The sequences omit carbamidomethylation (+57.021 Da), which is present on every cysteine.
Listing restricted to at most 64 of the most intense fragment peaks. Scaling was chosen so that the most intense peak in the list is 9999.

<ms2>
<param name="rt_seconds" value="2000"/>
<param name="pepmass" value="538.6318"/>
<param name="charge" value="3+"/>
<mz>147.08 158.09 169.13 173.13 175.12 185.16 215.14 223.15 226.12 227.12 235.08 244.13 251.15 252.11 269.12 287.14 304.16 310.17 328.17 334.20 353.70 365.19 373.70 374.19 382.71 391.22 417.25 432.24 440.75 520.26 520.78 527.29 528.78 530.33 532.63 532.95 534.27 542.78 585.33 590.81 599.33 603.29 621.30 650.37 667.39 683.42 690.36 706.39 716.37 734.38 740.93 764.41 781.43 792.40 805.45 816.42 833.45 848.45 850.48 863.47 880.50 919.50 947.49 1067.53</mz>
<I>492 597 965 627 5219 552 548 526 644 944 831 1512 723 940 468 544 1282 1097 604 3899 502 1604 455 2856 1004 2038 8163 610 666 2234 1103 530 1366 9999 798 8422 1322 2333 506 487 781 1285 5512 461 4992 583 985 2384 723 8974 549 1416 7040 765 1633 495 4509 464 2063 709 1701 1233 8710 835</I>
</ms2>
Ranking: {"SRFETLVNHLIER": 0.99}
Modified residues: none
Theoretical neutral mass: 1612.8685 Da
Error: +3.1 ppm
Share of listed intensity explained: 82%
Bond coverage: 9 of 12
Neutral mass: 1612.874 Da
Residues the ladder does not order: S1-E4
Peak identities: 175.12 = y(1) | 304.16 = y(2) | 417.25 = y(3) | 530.33 = y(4) | 667.39 = y(5) | 334.20 = y(5)++ | 781.43 = y(6) | 391.22 = y(6)++ | 880.50 = y(7) | 440.75 = y(7)++ | 520.26 = b(4) | 621.30 = b(5) | 734.38 = b(6) | 833.45 = b(7) | 947.49 = b(8) | 542.78 = b(9)++ | 599.33 = b(10)++ | 158.09 = y(1)-NH3 | 287.14 = y(2)-NH3 | 650.37 = y(5)-NH3 | 764.41 = y(6)-NH3 | 382.71 = y(6)-NH3++ | 863.47 = y(7)-NH3 | 432.24 = y(7)-NH3++ | 227.12 = b(2)-NH3 | 603.29 = b(5)-H2O | 716.37 = b(6)-H2O | 1067.53 = b(9)-NH3 | 534.27 = b(9)-NH3++ | 590.81 = b(10)-NH3++ | 706.39 = a(6) | 805.45 = a(7) | 919.50 = a(8) | 532.63 = p-H2O+++ | 532.95 = p-NH3+++ | 215.14 = int TL | 223.15 = int HL-CO | 251.15 = int HL | 252.11 = int NH

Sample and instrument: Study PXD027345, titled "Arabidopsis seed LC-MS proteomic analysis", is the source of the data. Taxon: Arabidopsis thaliana. Freeze-dried seeds extracted in Tris/sucrose/KCl/MgCl2 buffer with cycloheximide and chloramphenicol; chloroform/methanol precipitation; tryptic digest; Oasis HLB SPE cleanup; nanoAcquity 2-D UPLC coupled to Q Exactive HF. Recorded for this sample: strain: Columbia-0; material: germinating seeds; genotype: wild type; extract: total protein, chloroform/methanol precipitation, tryptic digest. Peptides were generated by digestion with trypsin. Spectra were acquired by HCD fragmentation; the instrument was Q Exactive HF.